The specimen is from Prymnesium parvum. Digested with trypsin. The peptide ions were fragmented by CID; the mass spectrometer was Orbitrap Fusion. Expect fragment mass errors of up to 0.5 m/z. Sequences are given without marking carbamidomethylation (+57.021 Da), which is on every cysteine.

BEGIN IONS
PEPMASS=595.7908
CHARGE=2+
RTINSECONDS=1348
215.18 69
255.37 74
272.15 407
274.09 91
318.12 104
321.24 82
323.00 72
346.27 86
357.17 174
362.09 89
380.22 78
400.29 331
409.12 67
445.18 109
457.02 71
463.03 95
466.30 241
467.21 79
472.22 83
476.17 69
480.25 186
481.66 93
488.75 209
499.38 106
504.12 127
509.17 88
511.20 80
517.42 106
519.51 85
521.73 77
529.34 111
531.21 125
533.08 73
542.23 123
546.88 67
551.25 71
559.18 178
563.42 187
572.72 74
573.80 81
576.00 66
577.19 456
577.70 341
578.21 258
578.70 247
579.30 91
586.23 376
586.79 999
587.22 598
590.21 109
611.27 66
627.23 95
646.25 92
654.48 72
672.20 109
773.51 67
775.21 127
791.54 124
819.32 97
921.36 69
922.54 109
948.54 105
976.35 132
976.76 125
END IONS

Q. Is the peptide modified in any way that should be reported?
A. Yes, modified as follows: oxidation on M5.

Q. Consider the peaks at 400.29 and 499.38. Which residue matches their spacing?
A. Gap: 99.09 | Match: valine (V) | Residue mass: 99.07

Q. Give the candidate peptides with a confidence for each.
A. LTSNM(ox)EVQPR, confident, 99%

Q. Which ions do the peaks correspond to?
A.
215.18 → b2
272.15 → y2
274.09 → a3
400.29 → y3
488.75 → y8++
499.38 → y4
563.42 → b5
586.79 → precursor-H2O++
611.27 → y5-NH3
773.51 → b7-H2O
791.54 → b7
976.35 → y8

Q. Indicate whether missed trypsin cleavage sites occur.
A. Zero missed sites.

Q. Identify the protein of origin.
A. EF-hand domain-containing protein (AB1Y20_016585, A0AB34IBS7), residues 914 to 923.

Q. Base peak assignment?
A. What appears at m/z 586.79 is precursor-H2O++, namely the whole peptide after loss of water.